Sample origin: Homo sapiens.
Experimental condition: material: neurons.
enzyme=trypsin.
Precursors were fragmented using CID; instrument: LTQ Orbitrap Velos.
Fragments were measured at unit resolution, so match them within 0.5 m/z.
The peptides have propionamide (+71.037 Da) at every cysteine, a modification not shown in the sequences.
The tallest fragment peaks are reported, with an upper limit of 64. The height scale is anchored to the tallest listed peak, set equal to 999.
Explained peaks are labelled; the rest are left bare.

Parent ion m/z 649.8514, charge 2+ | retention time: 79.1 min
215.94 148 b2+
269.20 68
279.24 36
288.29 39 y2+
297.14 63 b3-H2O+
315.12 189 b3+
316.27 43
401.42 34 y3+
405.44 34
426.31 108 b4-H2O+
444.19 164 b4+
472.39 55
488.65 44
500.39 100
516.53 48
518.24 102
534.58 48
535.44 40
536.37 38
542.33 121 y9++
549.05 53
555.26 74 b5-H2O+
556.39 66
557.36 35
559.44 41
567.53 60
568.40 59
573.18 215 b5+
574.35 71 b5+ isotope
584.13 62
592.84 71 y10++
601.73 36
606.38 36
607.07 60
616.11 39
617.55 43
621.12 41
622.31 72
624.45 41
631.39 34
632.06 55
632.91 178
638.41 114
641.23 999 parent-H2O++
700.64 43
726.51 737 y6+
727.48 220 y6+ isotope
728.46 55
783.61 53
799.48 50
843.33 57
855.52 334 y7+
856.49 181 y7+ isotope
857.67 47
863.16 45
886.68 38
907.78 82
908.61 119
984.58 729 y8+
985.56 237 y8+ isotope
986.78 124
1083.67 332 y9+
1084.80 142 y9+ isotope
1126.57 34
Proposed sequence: NTVEEPLDLIR, secure
Calculated mass: 1297.6878 Da
Mass error: +0.4 ppm
Cleavages seen: 7 of 10
From protein: U6 snRNA-associated Sm-like protein LSm3 (LSM3, P62310)
Species: Homo sapiens
Observed mass: 1297.688 Da
Termini: one end was not made by the enzyme
Order not shown by the fragments: P6-D8, I10-R11